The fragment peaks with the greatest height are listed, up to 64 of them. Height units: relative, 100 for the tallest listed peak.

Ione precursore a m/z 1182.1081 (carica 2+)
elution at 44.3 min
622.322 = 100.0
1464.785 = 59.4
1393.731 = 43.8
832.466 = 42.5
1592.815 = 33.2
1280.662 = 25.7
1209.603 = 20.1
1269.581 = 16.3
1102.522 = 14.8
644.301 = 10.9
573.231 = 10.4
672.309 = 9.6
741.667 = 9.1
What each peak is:
573.231 → b5
622.322 → y6
672.309 → b6
832.466 → y8
1209.603 → y11
1280.662 → y12
1393.731 → y13
1464.785 → y14
1592.815 → y15
Proposed sequence: WVDGDVVQALAYDVPIPGYGTK (prob. 90%)
Mods: none; Molecular formula: C110H163N25O33; Intensity explained: 87%; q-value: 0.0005; Residues the ladder does not order: W1-D5, Y12-V14, P15-I16, P17-K22

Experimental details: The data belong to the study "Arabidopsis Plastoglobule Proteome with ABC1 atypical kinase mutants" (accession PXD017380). This one is from Arabidopsis thaliana. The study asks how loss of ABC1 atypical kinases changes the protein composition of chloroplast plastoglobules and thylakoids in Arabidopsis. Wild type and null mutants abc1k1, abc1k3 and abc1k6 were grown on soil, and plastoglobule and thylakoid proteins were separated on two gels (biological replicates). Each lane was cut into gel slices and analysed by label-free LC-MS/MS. Experimental condition: strain: Col-0; time: 2.5 weeks growth; medium: soil, 16 hour photoperiod. Proteolysis was carried out with trypsin. MS used: Q Exactive.